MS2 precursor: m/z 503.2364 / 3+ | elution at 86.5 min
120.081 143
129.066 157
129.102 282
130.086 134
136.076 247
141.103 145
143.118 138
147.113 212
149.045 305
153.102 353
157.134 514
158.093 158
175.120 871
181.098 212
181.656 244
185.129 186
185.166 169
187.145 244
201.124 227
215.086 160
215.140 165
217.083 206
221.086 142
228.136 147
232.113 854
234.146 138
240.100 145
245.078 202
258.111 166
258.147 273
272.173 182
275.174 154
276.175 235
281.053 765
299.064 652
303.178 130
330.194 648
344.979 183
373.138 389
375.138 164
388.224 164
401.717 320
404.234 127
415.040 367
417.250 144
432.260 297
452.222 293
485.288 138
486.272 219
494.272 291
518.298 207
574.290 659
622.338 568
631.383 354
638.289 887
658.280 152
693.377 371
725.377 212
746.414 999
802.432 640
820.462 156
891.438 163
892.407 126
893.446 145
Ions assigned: {"y6": 638.29, "y6-CH4SO": 574.29, "b3": 373.14, "y4": 452.22, "y1-H2O": 129.10, "y1": 147.11, "a2": 217.08, "b2": 245.08, "y4-CH4SO": 388.22, "b6": 658.28, "y2": 234.15, "y1-NH3": 130.09}
Sequences that fit:
* DEQIGDLVGEAM[Oxidation]SK (good, 90%)
Molecular formula: C61H102N16O26S
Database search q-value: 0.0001
Protein: Chaperonin GroEL 1 (groEL1, P9WPE9)
Protein positions: 153-166
Organism: Mycobacterium tuberculosis
Measured neutral mass: 1506.687 Da

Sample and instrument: Origin (species): Mycobacterium tuberculosis H37Rv. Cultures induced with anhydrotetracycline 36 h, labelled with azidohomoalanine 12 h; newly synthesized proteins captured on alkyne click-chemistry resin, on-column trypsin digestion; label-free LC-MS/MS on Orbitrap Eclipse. Proteins were proteolysed with trypsin. Acquired on Orbitrap Eclipse.